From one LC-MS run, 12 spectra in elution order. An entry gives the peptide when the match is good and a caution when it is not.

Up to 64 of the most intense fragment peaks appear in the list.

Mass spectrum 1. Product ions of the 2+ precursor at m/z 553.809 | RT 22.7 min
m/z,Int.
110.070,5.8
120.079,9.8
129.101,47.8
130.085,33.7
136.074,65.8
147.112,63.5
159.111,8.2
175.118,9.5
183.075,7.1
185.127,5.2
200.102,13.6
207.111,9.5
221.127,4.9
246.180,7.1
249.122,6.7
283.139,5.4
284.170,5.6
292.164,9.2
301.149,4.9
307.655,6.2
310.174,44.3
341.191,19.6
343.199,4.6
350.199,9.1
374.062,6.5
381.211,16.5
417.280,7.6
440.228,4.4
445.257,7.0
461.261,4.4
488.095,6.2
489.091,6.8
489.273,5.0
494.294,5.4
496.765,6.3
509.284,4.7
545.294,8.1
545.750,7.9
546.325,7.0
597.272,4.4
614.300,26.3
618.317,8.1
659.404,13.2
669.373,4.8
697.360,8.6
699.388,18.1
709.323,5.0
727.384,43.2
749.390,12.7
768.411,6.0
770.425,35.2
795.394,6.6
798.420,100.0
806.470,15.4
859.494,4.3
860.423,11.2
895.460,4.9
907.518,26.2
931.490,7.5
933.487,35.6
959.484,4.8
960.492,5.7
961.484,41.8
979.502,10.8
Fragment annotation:
- 147.112: y1 +K
- 417.280: y3 +NK[+28.0313]
- 546.325: y4 +E
- 659.404: y5 +L
- 806.470: y6 +F
- 907.518: y7 +T
- 200.102: b2 +AQ
- 301.149: b3 +T
- 129.101: y1-H2O
- 130.085: y1-NH3
- 445.257: y7-H2O++
- 509.284: y8-H2O++
- 183.075: b2-NH3
- 283.139: b3-H2O
- 545.294: prec-NH3++
- 120.079: immonium F
Leading candidate: AQTFLENK[+28.0313]K
Probability: 90%

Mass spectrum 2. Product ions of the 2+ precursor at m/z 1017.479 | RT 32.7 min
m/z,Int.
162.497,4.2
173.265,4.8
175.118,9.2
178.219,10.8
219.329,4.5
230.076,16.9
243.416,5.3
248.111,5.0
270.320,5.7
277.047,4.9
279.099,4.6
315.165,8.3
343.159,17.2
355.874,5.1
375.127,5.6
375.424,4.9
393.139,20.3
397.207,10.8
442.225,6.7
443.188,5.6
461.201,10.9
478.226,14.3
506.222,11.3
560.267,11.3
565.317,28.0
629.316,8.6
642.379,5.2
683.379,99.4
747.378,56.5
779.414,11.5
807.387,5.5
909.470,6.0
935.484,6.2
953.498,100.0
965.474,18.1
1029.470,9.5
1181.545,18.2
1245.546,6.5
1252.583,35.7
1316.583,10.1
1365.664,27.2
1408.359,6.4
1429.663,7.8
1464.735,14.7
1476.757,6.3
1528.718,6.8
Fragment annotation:
- 175.118: y1 +R
- 629.316: y5
- 1029.470: y9
- 1245.546: y11 +TD
- 1316.583: y12 +A
- 1429.663: y13 +I
- 1528.718: y14 +V
- 279.099: b2 +YN[+0.9840]
- 393.139: b3 +N
- 506.222: b4 +I
- 565.317: y5-CH4SO
- 779.414: y7-CH4SO
- 965.474: y9-CH4SO
- 1181.545: y11-CH4SO
- 1252.583: y12-CH4SO
- 1365.664: y13-CH4SO
- 1464.735: y14-CH4SO
- 375.127: b3-H2O
- 478.226: a4
Leading candidate: YN[+0.9840]NIVIATDADVDGM[+15.9949]HIR
Probability: 80%
Alternative assignments: YNN[+0.9840]IVIATDADVDGM[+15.9949]HIR, probability 5%
The site of the modification is ambiguous.

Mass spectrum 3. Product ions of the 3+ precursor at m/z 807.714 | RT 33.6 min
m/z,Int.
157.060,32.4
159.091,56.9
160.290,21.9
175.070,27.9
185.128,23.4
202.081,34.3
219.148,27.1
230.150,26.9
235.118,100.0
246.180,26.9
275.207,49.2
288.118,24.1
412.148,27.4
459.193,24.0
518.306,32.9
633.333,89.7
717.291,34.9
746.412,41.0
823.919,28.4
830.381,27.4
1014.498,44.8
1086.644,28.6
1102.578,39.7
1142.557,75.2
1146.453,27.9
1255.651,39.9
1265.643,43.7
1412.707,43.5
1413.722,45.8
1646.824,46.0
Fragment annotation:
- 275.207: y2 +KK
- 518.306: y4 +GW
- 633.333: y5 +N[+0.9840]
- 746.412: y6 +L
- 1102.578: y10
- 1265.643: y11 +Y
- 1412.707: y12 +F
- 1646.824: y14 +PH
- 823.919: y14++
- 175.070: b2 +SS
- 1014.498: y18-H2O++
- 157.060: b2-H2O
- 185.128: internal LA
- 202.081: internal SN
- 235.118: internal PH
- 717.291: internal PHFYGD
- 159.091: immonium W
- 1413.722: y12 isotope
Leading candidate: SSSNDANVPHFYGDLALN[+0.9840]GWKK
Probability: 90%

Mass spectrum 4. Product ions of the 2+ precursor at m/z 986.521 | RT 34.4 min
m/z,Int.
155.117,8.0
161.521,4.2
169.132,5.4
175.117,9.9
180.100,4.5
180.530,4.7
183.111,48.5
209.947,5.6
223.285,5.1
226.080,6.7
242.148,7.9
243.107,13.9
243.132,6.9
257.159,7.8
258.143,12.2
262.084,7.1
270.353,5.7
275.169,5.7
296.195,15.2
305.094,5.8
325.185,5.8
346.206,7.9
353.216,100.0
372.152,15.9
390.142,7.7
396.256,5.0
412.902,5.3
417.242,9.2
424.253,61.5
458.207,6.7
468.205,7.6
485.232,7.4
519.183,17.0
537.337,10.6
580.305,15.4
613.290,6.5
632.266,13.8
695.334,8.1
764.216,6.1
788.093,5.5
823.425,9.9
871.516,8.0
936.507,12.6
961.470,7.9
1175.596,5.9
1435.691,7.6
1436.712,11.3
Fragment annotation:
- 275.169: y2 +QK
- 346.206: y3 +A
- 417.242: y4 +A
- 580.305: y5 +Y
- 695.334: y6 +D
- 823.425: y7 +K
- 936.507: y8 +L
- 183.111: b2 +[+26.0157]-VG
- 296.195: b3 +I
- 353.216: b4 +G
- 424.253: b5 +A
- 537.337: b6 +I
- 257.159: y2-H2O
- 258.143: y2-NH3
- 1175.596: y10-NH3
- 155.117: a2
- 396.256: a5
- 242.148: internal QL
- 243.107: internal NQ
- 243.132: internal IE
- 485.232: internal IENQ
Leading candidate: [+26.0157]-VGIGAIENQQLKDYAAQK
Probability: 90%

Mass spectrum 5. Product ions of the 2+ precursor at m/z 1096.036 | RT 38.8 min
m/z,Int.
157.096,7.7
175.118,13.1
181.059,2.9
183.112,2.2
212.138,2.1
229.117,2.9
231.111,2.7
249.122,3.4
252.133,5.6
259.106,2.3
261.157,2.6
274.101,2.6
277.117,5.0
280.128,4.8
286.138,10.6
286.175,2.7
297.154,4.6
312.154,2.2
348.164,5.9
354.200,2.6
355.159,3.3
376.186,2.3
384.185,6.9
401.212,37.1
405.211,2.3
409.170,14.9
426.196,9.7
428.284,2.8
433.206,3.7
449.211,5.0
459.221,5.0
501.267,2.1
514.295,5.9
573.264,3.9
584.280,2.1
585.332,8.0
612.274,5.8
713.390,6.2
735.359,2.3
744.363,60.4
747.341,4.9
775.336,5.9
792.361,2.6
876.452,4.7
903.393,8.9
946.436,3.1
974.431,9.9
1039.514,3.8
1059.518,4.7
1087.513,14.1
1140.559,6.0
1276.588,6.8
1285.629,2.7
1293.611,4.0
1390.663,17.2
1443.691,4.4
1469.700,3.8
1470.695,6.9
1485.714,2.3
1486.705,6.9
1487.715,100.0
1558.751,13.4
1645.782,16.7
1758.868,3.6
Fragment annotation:
- 175.118: y1 +R
- 401.212: y3 +PE
- 514.295: y4 +I
- 585.332: y5 +A
- 713.390: y6 +Q
- 876.452: y7 +Y
- 1039.514: y8 +Y
- 1140.559: y9 +T
- 1293.611: y10 +H[+15.9949]
- 1390.663: y11 +P
- 1487.715: y12 +P
- 744.363: y12++
- 1558.751: y13 +A
- 1645.782: y14 +S
- 1758.868: y15 +L
- 157.096: b2 +GV
- 286.138: b3 +E
- 433.206: b4 +F
- 384.185: y3-NH3
- 1276.588: y10-NH3
- 1469.700: y12-H2O
- 1470.695: y12-NH3
- 735.359: y12-H2O++
- 405.211: a4
- 229.117: internal VE
- 249.122: internal EF-CO
- 259.106: internal EF-H2O
- 261.157: internal FL
- 277.117: internal EF
- 348.164: internal PPH[+15.9949]
- 376.186: internal VEF
- 449.211: internal PPH[+15.9949]T
- 612.274: internal PPH[+15.9949]TY
- 775.336: internal PPH[+15.9949]TYY
Leading candidate: GVEFLSAPPH[+15.9949]TYYQAIPER
Probability: 90%

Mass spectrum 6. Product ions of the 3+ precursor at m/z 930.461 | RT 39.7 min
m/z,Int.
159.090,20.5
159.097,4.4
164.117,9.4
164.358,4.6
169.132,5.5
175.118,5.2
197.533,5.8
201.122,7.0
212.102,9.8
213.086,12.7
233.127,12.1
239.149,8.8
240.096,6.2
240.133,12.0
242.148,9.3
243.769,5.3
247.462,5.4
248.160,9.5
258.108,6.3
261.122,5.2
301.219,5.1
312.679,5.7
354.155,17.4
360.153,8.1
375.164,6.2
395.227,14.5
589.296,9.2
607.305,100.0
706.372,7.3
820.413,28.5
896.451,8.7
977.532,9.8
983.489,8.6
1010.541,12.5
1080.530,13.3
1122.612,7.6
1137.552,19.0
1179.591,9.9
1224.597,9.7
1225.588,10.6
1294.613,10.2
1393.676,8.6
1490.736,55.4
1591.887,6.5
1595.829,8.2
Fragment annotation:
- 248.160: y2 +TK
- 395.227: y3 +F
- 607.305: y5 +PD
- 706.372: y6 +V
- 820.413: y8 +GG
- 983.489: y9 +Y
- 1080.530: y10 +P
- 1137.552: y11 +G
- 1224.597: y12 +S
- 896.451: b8
- 1122.612: b10 +LL
- 589.296: y5-H2O
- 239.149: b2-H2O
- 240.133: b2-NH3
- 201.122: internal SL
- 212.102: internal PN
- 213.086: internal PD
- 233.127: internal PY-CO
- 240.096: internal QE-H2O
- 242.148: internal LQ
- 258.108: internal QE
- 261.122: internal PY
- 360.153: internal PDF
- 375.164: internal GPYG
- 159.090: immonium W
Leading candidate: KQPNLNNSLLQEWSGPYGGVPDFTK
Probability: 90%

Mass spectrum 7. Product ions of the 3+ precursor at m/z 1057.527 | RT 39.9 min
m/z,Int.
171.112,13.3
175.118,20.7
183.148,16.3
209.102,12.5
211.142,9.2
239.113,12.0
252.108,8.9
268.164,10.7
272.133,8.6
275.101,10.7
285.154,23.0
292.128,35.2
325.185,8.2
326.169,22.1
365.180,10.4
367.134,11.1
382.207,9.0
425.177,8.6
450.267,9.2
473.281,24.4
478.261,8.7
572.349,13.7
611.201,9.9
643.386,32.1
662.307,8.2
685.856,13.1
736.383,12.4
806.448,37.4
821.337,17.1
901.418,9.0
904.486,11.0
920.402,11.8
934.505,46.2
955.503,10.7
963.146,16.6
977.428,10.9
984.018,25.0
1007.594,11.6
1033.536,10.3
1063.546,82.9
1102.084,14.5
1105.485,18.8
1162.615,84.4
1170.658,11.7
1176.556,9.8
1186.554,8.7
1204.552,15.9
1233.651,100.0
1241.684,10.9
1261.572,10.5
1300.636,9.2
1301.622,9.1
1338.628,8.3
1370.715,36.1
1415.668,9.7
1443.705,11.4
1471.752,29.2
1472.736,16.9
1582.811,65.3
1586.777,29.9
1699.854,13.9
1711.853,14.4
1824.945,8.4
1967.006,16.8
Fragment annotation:
- 175.118: y1 +R
- 473.281: y4 +ALN
- 572.349: y5 +V
- 643.386: y6 +A
- 806.448: y7 +Y
- 934.505: y8 +Q
- 1063.546: y9 +E
- 1162.615: y10 +V
- 1233.651: y11 +A
- 1370.715: y12 +H
- 685.856: y12++
- 1471.752: y13 +T
- 736.383: y13++
- 1586.777: y14 +D
- 1699.854: y15 +I
- 955.503: y17++ +PL
- 1967.006: y18 +G
- 984.018: y18++
- 1102.084: y20++ +HV
- 1443.705: y26++
- 171.112: b2 +IG
- 285.154: b3 +N
- 382.207: b4 +P
- 1105.485: b10
- 1204.552: b11 +V
- 1261.572: b12 +G
- 272.133: y2-NH3
- 365.180: b4-NH3
- 478.261: b5-NH3
- 1186.554: b11-H2O
- 1176.556: a11
- 183.148: internal PL-CO
- 209.102: internal HA
- 211.142: internal PL
- 239.113: internal TH
- 252.108: internal NH
- 268.164: internal GPL
- 292.128: internal QY
- 325.185: internal NPL
- 326.169: internal PLD
- 367.134: internal N[+0.9840]NH
- 425.177: internal DTHA
Leading candidate: IGNPLDEN[+0.9840]NHVGPLIDTHAVEQYAVALNR
Probability: 50%
Alternative assignments: IGNPLDENN[+0.9840]HVGPLIDTHAVEQYAVALNR, probability 45%
The site of the modification is ambiguous.

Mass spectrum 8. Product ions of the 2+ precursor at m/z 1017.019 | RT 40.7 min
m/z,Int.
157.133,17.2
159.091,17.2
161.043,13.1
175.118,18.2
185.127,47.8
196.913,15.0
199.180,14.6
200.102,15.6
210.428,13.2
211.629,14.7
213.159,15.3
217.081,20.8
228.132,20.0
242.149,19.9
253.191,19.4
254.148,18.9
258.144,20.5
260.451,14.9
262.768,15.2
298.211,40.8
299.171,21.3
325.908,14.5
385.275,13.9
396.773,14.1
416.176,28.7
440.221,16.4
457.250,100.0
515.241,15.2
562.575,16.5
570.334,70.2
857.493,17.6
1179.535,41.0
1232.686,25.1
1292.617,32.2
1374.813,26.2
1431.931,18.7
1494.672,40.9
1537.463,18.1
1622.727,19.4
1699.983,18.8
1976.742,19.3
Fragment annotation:
- 175.118: y1 +R
- 457.250: y4 +PAN
- 570.334: y5 +I
- 1179.535: y9
- 1292.617: y10 +L
- 1494.672: y12 +SD
- 1622.727: y13 +Q
- 185.127: b2 +IA
- 298.211: b3 +L
- 440.221: y4-NH3
- 157.133: a2
- 242.149: internal IQ
- 159.091: immonium W
Leading candidate: IALIQSDLYW[+15.9949]EDIPANR
Probability: 70%

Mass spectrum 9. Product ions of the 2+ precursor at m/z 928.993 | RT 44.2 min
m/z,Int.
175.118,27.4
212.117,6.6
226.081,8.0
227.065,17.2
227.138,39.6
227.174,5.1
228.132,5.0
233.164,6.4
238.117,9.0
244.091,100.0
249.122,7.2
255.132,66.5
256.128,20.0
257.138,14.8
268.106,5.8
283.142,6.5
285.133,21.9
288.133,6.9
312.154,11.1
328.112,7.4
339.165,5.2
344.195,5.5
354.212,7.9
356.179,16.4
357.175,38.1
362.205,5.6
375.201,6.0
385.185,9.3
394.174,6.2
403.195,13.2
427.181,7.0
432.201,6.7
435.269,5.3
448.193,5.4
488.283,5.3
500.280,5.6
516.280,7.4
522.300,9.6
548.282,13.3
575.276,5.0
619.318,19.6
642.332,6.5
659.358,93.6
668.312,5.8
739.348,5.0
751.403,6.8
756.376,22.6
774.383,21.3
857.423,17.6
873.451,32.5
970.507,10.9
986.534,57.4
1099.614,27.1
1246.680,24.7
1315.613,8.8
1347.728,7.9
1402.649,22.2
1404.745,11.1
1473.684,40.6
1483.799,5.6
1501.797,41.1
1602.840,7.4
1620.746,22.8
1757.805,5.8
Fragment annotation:
- 175.118: y1 +R
- 435.269: y3 +IF
- 522.300: y4 +S
- 659.358: y5 +H
- 774.383: y6 +D
- 873.451: y7 +V
- 986.534: y8 +L
- 1099.614: y9 +I
- 1246.680: y10 +F
- 1347.728: y11 +T
- 1404.745: y12 +G
- 1501.797: y13 +P
- 751.403: y13++
- 1602.840: y14 +T
- 255.132: b2 +[+26.0157]-VE
- 356.179: b3 +T
- 642.332: y5-NH3
- 756.376: y6-H2O
- 1483.799: y13-H2O
- 227.138: a2
- 227.174: internal IL
- 238.117: internal TPG-H2O
- 249.122: internal TF
- 256.128: internal TPG
- 344.195: internal TFI-H2O
- 357.175: internal TPGT
- 362.205: internal TFI
- 403.195: internal PGTF
- 516.280: internal PGTFI
Leading candidate: [+26.0157]-VETPGTFILVDHSIFR
Probability: 90%

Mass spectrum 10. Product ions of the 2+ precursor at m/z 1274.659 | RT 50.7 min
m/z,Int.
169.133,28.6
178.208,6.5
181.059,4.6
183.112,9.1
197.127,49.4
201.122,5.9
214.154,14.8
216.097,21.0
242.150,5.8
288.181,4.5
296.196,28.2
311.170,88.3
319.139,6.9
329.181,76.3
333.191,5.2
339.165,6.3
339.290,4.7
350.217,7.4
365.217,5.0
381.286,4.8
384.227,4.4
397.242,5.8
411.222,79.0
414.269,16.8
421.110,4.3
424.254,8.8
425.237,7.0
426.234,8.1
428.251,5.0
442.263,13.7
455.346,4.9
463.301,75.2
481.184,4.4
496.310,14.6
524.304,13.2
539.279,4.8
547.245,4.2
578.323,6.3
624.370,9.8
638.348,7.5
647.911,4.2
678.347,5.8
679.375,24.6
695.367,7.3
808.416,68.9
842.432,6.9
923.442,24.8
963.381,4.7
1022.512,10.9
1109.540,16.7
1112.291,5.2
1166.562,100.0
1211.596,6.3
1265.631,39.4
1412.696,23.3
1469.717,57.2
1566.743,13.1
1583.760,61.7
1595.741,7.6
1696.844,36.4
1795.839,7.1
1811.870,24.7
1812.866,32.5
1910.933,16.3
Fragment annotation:
- 350.217: y2 +FR[+28.0313]
- 463.301: y3 +L
- 578.323: y4 +D
- 679.375: y5 +T
- 808.416: y6 +E
- 923.442: y7 +D
- 1022.512: y8 +V
- 1109.540: y9 +S
- 1166.562: y10 +G
- 1265.631: y11 +V
- 1412.696: y12 +F
- 1469.717: y13 +G
- 1583.760: y14 +N
- 1696.844: y15 +I
- 1811.870: y16 +D
- 1910.933: y17 +V
- 201.122: b2 +IS
- 329.181: b3 +Q
- 442.263: b4 +I
- 333.191: y2-NH3
- 1566.743: y14-NH3
- 183.112: b2-H2O
- 311.170: b3-H2O
- 424.254: b4-H2O
- 425.237: b4-NH3
- 414.269: a4
- 169.133: internal PV-CO
- 197.127: internal PV
- 214.154: internal QI-CO
- 216.097: internal SQ
- 242.150: internal QI
- 296.196: internal PVV
- 319.139: internal NGF
- 411.222: internal PVVD
- 426.234: internal SQIP
- 524.304: internal PVVDI
- 638.348: internal PVVDIN
- 1812.866: y16 isotope
Leading candidate: ISQIPVVDINGFVGSVDETDLFR[+28.0313]
Probability: 90%

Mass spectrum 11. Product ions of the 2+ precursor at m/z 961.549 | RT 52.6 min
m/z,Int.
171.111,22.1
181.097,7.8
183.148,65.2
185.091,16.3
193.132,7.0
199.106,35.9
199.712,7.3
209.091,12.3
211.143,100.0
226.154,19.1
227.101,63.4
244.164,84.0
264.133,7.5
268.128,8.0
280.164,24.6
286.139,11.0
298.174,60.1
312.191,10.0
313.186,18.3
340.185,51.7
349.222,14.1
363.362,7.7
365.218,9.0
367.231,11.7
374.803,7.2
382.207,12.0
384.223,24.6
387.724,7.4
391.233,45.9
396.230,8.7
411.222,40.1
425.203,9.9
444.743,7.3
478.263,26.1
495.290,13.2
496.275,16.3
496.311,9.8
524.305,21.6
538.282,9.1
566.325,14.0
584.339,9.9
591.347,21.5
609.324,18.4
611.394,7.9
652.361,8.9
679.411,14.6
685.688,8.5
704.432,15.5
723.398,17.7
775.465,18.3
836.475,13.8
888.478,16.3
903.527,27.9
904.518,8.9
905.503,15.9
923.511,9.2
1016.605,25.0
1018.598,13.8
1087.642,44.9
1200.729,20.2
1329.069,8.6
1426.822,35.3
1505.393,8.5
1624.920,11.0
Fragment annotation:
- 244.164: y2 +PK
- 391.233: y3 +F
- 591.347: y5 +SI
- 704.432: y6 +L
- 775.465: y7 +A
- 903.527: y8 +Q
- 1016.605: y9 +I
- 1087.642: y10 +A
- 1200.729: y11 +I
- 1426.822: y13 +PE
- 1624.920: y15 +PT
- 211.143: b2 +[+26.0157]-LA
- 298.174: b3 +S
- 496.275: b5 +PT
- 226.154: y2-H2O
- 193.132: b2-H2O
- 280.164: b3-H2O
- 478.263: b5-H2O
- 888.478: b9-H2O
- 183.148: a2
- 171.111: internal PT-CO
- 181.097: internal PT-H2O
- 185.091: internal SP
- 199.106: internal PT
- 209.091: internal PE-H2O
- 227.101: internal PE
- 268.128: internal SPT-H2O
- 286.139: internal SPT
- 313.186: internal AIQ
- 340.185: internal PEI
- 384.223: internal AIQA
- 411.222: internal PEIA
- 425.203: internal PTPE
- 524.305: internal PEIAI
- 538.282: internal PTPEI
- 609.324: internal PTPEIA
- 652.361: internal PEIAIQ
Leading candidate: [+26.0157]-LASPTPEIAIQALSIFPK
Probability: 85%

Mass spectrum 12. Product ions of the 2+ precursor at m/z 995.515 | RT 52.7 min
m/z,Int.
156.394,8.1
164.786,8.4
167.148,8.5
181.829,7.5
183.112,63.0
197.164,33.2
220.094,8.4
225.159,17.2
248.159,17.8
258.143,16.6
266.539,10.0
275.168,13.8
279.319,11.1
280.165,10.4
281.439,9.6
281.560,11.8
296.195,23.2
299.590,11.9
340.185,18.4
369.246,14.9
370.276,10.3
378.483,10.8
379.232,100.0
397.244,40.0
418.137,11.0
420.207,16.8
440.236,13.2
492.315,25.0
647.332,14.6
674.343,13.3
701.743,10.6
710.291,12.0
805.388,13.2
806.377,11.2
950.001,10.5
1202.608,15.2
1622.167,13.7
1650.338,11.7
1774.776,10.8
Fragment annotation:
- 275.168: y2 +QK
- 674.343: y6
- 805.388: y7 +M
- 1202.608: y11
- 183.112: b2 +[+26.0157]-VG
- 296.195: b3 +L
- 397.244: b4 +T
- 258.143: y2-NH3
- 379.232: b4-H2O
- 492.315: b5-H2O
- 369.246: a4
- 418.137: internal MNGD
Leading candidate: [+26.0157]-VGLTLYDLGNIMNGDIQK
Probability: 40%

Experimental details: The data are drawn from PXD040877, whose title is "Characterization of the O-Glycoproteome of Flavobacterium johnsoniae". In terms of species, the sample is from Flavobacterium johnsoniae UW101. Experimental condition: strain: UW101; material: soluble fraction; extract: SDS-PAGE gel bands, trypsin digest. Peptides were generated by digestion with trypsin. Acquired on Orbitrap Fusion Lumos.